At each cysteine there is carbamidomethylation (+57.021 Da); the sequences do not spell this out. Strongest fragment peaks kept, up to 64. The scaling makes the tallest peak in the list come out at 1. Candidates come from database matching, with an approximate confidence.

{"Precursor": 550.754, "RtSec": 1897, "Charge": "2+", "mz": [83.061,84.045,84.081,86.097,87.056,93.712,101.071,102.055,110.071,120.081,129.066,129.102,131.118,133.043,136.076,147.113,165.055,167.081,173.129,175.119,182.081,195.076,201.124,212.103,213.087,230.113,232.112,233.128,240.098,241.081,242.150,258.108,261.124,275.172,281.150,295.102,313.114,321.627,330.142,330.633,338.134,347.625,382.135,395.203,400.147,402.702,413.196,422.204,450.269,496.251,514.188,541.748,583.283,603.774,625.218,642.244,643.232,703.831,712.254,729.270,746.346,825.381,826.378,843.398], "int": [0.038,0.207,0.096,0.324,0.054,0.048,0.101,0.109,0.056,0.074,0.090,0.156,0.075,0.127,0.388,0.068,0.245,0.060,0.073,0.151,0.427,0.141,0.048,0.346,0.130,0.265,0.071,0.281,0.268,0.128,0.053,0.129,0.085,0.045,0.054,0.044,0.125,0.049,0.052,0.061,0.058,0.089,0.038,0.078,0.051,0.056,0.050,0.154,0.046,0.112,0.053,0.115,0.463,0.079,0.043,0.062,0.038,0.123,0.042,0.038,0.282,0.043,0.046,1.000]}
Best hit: QEPYSTGYR, 0.99
Chemical formula: C48H69N13O17; Monoisotopic mass: 1099.4934 Da; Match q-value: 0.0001; Neutral mass: 1099.493 Da; Residues whose order the peaks leave open: Q1-E2, G7-Y8
What each peak is: {"84.05": "immonium E-H2O", "101.07": "a1", "102.06": "immonium E", "136.08": "immonium Y", "175.12": "y1", "230.11": "a2", "233.13": "PY-CO internal", "240.10": "b2-H2O", "241.08": "b2-NH3", "258.11": "b2", "261.12": "PY internal", "338.13": "b3-NH3", "395.20": "y3", "413.20": "y7-H2O++", "422.20": "y7++", "496.25": "y4", "541.75": "prec-H2O++", "583.28": "y5", "746.35": "y6", "825.38": "y7-H2O", "826.38": "y7-NH3", "843.40": "y7"}

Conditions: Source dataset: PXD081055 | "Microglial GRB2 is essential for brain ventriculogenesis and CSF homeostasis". The specimen is from Mus musculus. Recorded for this sample: material: whole brain; genotype: wild type (Grb2 fl/fl control). The enzyme used for digestion was trypsin. Fragmentation by HCD; spectra measured on Q Exactive Plus.